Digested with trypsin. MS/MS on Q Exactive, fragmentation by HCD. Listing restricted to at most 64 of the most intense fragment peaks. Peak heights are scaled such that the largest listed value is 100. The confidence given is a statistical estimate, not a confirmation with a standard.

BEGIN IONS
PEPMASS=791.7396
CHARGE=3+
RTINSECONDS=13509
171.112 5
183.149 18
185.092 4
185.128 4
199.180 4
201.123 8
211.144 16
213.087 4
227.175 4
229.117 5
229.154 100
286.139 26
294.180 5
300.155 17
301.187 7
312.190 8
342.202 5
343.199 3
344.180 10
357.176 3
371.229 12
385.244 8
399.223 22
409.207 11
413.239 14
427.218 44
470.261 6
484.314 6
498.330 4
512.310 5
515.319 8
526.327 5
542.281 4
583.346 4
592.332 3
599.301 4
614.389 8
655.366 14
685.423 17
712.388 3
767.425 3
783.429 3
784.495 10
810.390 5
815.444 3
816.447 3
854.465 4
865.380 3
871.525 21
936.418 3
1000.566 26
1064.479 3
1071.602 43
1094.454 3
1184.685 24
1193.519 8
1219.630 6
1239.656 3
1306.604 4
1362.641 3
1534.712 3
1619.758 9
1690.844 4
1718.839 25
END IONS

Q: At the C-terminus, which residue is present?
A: It is leucine or isoleucine (L/I).

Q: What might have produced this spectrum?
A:
  LADLIEQAVEHPDMGVPLTDPI - almost certain

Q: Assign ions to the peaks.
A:
- b2+, 185.128
- y2-H2O+, 211.144
- y2+, 229.154
- internal-PLT-H2O, 294.180
- b3+, 300.155
- internal-PLT, 312.190
- internal-DLI, 342.202
- y3+, 344.180
- a4+, 385.244
- b4+, 413.239
- y4-H2O+, 427.218
- a5+, 498.330
- b5+, 526.327
- b6+, 655.366
- b7+, 783.429
- b15++, 810.390
- b8+, 854.465
- b11+, 1219.630
- b15+, 1619.758
- a16+, 1690.844
- b16+, 1718.839
Probably co-isolated: GIDILAESVAVTLGPK/2 at m/z 791.96, with b2+ 171.112, b3+ 286.139, y3+ 301.187, b4+ 399.223, b5+ 512.310, y5+ 515.319, b6+ 583.346, y6+ 614.389, y7+ 685.423, b7+ 712.388, y8+ 784.495, y9+ 871.525, y10+ 1000.566, y11+ 1071.602, y12+ 1184.685